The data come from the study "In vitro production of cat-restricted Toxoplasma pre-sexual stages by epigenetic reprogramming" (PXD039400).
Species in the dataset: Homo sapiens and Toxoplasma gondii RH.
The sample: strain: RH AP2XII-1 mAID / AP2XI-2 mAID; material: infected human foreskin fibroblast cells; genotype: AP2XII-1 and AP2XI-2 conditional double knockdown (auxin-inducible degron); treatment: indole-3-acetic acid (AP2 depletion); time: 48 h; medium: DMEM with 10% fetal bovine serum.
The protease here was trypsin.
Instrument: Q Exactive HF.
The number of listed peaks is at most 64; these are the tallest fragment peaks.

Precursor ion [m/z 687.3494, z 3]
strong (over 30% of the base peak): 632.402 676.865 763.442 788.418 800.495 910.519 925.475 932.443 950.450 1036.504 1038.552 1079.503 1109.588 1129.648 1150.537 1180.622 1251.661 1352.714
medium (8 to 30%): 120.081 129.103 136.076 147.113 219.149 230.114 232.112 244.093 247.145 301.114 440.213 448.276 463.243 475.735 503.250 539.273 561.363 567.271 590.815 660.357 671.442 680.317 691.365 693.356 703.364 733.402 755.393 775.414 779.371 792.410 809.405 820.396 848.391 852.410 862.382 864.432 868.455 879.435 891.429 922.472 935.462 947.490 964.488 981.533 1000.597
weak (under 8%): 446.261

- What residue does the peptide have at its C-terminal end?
  Lysine (K)

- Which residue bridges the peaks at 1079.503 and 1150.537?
  The observed gap, 71.034, agrees with the residue mass of alanine (A), 71.037.

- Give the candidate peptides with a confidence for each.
  C(+57.02)VGIHPTNAEAFMALTVTK (very high)

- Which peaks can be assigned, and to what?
  120.08 imm(F); 129.10 y(1)-H2O; 147.11 y(1); 232.11 a(2); 440.21 b(8)++; 448.28 y(4); 463.24 internal FMAL; 475.74 b(9)++; 561.36 y(5); 567.27 b(5); 632.40 y(6); 763.44 y(7); 848.39 b(16)-H2O++; 862.38 b(8)-NH3; 910.52 y(8); 932.44 b(9)-H2O; 950.45 b(9); 981.53 y(9); 1079.50 b(10); 1150.54 b(11)
Probable second peptide in the scan: ANDQYLTAAALHNLDEAVK (3+, m/z 686.35): 301.11 b(3); 446.26 y(4); 788.42 y(7); 925.48 y(8); 1352.71 y(13)